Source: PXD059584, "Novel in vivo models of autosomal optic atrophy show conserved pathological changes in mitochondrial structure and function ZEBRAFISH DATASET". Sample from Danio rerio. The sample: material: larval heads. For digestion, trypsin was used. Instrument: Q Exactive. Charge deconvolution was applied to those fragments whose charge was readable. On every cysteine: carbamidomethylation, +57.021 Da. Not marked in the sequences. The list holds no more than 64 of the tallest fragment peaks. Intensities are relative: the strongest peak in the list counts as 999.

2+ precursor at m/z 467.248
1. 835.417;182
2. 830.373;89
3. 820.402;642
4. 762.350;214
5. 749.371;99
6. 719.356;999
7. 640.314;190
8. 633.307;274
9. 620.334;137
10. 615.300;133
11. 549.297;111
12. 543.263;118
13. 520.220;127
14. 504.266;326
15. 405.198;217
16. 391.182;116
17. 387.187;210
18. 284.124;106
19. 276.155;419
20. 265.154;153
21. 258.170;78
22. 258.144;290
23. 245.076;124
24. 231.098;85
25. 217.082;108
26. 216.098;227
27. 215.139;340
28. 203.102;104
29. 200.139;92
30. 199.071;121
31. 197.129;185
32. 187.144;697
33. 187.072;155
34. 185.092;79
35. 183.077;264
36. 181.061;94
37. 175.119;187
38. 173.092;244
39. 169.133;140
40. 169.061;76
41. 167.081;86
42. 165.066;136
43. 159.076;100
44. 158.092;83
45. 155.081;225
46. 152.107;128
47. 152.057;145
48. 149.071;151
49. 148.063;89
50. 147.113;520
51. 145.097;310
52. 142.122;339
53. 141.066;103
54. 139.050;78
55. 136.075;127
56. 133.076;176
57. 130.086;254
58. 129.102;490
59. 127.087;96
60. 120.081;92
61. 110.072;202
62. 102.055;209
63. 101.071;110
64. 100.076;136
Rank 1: LTSQVEEK (prob. 99%)
Modifications: none
Calculated monoisotopic mass: 932.4815 Da
Share of listed intensity explained: 48%
Protein match: Nebulin isoform X1 (neb, A0AC58GGB3)
Precursor neutral mass: 932.481 Da
Order not fixed by the main ion series: S3-Q4
Peak identities: y1 (147.11) | y2 (276.16) | y3 (405.20) | y4 (504.27) | y6 (719.36) | y7 (820.40) | b2 (215.14) | y1-H2O (129.10) | y1-NH3 (130.09) | y2-H2O (258.14) | y3-H2O (387.19) | y5-NH3 (615.30) | b2-H2O (197.13) | a2 (187.14) | int. SQ (216.10) | imm Q (101.07) | imm E (102.06)